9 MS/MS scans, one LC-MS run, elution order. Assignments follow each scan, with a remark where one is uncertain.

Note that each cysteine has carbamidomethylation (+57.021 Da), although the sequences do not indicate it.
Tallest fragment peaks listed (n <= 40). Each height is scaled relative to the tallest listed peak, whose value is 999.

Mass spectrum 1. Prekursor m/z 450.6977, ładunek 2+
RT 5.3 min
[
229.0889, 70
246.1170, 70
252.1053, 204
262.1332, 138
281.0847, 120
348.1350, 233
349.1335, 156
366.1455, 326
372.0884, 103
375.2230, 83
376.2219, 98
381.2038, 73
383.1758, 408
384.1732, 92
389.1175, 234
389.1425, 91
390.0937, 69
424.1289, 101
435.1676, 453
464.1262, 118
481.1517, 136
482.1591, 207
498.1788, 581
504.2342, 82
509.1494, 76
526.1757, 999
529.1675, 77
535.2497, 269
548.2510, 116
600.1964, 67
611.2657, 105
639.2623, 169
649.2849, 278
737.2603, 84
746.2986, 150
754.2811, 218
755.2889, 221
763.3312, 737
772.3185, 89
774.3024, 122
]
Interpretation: HNNCLDK, 99%
Explained peaks:
229.0889 internal-NN
252.1053 b2
262.1332 y2
348.1350 b3-H2O
366.1455 b3
375.2230 y3
389.1175 internal-NNC
389.1425 internal-CLD
498.1788 a4
509.1494 b4-NH3
526.1757 b4
535.2497 y4
611.2657 a5
639.2623 b5
649.2849 y5
737.2603 b6-NH3
746.2986 y6-NH3
754.2811 b6
763.3312 y6

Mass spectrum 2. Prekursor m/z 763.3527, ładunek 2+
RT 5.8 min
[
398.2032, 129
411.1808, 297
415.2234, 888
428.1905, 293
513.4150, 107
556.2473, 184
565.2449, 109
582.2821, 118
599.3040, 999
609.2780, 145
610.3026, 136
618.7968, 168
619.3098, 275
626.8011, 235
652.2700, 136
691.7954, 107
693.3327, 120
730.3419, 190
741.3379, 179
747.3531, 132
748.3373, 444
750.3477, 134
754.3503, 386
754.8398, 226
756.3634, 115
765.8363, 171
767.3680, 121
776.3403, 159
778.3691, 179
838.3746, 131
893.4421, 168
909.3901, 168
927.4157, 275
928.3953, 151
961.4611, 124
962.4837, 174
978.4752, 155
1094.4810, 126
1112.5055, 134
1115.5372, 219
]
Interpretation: no reliable match

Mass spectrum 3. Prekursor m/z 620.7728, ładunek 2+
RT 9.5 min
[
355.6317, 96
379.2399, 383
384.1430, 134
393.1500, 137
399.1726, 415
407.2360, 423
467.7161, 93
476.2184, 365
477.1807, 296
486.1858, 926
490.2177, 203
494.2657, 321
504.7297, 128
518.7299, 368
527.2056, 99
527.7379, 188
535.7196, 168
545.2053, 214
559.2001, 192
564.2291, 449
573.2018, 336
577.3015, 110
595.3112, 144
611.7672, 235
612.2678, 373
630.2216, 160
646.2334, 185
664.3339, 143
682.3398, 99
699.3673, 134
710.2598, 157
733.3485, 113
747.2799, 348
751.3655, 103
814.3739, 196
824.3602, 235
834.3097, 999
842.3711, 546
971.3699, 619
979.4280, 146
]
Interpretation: LGVHSTSCHGW, 99%
Explained peaks:
379.2399 a4
399.1726 y3
407.2360 b4
477.1807 y8-H2O++
486.1858 y8++
490.2177 b9++
494.2657 b5
518.7299 b10++
535.7196 y9++
559.2001 y4
564.2291 y10++
577.3015 b6-H2O
595.3112 b6
611.7672 precursor-H2O++
646.2334 y5
664.3339 b7-H2O
682.3398 b7
747.2799 y6
814.3739 a8
824.3602 b8-H2O
834.3097 y7
842.3711 b8
971.3699 y8
979.4280 b9

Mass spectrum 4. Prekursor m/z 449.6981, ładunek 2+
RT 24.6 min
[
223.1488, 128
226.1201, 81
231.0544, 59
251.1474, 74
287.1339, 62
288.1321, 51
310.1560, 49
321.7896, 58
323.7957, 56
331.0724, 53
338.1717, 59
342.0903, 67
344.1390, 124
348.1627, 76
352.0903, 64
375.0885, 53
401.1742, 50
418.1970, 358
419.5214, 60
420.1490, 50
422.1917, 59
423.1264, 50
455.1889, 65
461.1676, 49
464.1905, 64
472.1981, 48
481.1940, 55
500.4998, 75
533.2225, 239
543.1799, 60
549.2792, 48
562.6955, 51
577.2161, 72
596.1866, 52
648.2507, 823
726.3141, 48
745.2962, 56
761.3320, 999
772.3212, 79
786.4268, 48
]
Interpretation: HLDDNER, 98%
Explained peaks:
223.1488 a2
251.1474 b2
287.1339 y2-NH3
338.1717 a3
344.1390 internal-LDD
348.1627 b3-H2O
401.1742 y3-NH3
418.1970 y3
481.1940 b4
533.2225 y4
648.2507 y5
761.3320 y6

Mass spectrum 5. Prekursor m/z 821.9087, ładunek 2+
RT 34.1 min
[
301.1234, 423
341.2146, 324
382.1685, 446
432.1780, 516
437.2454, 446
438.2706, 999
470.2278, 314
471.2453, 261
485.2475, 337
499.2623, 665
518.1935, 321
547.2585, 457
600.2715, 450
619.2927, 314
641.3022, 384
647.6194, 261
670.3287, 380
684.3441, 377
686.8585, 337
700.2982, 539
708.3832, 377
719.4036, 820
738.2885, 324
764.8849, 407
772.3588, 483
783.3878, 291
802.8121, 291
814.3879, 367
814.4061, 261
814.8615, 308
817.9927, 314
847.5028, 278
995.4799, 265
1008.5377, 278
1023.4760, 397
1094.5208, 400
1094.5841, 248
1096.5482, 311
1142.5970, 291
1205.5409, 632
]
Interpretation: NFTSVSCKPPSPPPK, 75%
Explained peaks:
341.2146 y3
432.1780 b4-H2O
438.2706 y4
719.4036 y7
764.8849 y14++
847.5028 y8
1094.5841 y10
1205.5409 b11

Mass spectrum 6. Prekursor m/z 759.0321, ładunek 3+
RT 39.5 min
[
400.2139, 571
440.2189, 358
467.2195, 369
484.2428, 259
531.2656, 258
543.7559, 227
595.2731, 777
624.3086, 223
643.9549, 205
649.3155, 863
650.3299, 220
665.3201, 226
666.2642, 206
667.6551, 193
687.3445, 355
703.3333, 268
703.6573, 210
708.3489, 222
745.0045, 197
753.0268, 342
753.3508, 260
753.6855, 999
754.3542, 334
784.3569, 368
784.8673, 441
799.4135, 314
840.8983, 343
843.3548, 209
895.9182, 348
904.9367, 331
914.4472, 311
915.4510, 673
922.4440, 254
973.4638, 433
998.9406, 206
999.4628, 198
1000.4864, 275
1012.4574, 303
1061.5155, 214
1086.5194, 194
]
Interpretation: SELHQLYQSQFN[Deamidated]HLDSLSK, 90%
Explained peaks:
400.2139 y7++
467.2195 b4
531.2656 y9++
543.7559 b9++
595.2731 b5
649.3155 y16+++
708.3489 b6
753.0268 precursor-H2O+++
753.3508 precursor-NH3+++
784.3569 y13++
799.4135 y7
840.8983 y14++
895.9182 y15-H2O++
904.9367 y15++
914.4472 y8
973.4638 y16++
999.4628 b8
1012.4574 b17-H2O++
1061.5155 y9
1086.5194 b9

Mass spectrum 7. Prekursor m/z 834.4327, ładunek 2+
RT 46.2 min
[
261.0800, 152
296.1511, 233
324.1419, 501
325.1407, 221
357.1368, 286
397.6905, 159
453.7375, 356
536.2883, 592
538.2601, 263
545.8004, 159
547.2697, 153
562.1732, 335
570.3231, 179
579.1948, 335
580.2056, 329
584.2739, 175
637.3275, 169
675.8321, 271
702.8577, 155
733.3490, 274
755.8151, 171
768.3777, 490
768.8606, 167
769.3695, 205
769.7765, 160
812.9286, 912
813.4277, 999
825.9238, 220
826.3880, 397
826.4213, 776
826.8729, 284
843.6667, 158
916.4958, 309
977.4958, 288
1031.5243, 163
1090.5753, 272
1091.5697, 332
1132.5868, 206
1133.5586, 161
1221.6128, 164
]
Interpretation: HWLVTDIEGADLKK[Carbamyl], 20% or HWLVTDIEGADLK[Carbamyl]K, 15%
Same sequence; the site is what is uncertain.
Explained peaks, assuming the first:
296.1511 a2
324.1419 b2
536.2883 b4
637.3275 b5
675.8321 b12++
825.9238 precursor-NH3++
916.4958 y8
1031.5243 y9
1132.5868 y10

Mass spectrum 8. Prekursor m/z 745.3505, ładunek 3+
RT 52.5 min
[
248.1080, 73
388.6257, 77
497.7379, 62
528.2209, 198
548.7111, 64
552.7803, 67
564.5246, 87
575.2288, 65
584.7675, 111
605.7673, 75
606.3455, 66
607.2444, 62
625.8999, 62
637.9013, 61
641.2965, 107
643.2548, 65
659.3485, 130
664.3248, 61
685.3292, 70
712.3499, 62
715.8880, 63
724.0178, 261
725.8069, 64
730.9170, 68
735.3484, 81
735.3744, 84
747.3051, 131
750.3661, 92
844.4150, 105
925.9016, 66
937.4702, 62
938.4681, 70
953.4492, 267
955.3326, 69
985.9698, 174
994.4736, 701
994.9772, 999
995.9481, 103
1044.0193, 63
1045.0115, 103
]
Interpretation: M[Oxidation]VN[Deamidated]GQEELHIISMETTSIGK, 75% or M[Oxidation]VNGQ[Deamidated]EELHIISMETTSIGK, 10%
Same sequence; the site is what is uncertain.
Explained peaks, assuming the first:
528.2209 b9++
584.7675 b10++
606.3455 y6
641.2965 b11++
724.0178 precursor-CH4SO+++
735.3744 y7
844.4150 y15++
953.4492 y9
985.9698 y18-NH3++
994.4736 y18++
994.9772 y18++ isotope
1044.0193 y19++

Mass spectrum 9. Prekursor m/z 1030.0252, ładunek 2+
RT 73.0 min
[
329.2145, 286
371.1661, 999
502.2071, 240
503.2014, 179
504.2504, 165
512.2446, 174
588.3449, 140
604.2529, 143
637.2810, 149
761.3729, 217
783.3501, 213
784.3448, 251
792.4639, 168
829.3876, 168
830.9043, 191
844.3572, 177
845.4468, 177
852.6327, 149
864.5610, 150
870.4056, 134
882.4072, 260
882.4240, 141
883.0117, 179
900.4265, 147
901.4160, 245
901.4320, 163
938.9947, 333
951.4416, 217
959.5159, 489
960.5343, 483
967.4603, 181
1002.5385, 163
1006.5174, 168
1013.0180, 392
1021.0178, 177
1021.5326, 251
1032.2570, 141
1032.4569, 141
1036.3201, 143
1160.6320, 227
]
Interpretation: PSWMPTTVTVPAGFTLPTR, 40%
Explained peaks:
371.1661 b3
502.2071 b4
783.3501 b7-H2O
845.4468 y8-NH3
882.4240 b8-H2O
900.4265 b8
901.4320 b8 isotope
959.5159 y9
1021.0178 precursor-H2O++
1021.5326 precursor-NH3++

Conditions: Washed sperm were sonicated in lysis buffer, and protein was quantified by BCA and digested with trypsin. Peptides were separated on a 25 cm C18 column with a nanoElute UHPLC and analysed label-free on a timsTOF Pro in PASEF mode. Sample conditions: organism: Macaca fascicularis; material: sperm. The enzyme used for digestion was trypsin. Spectra were acquired on timsTOF Pro.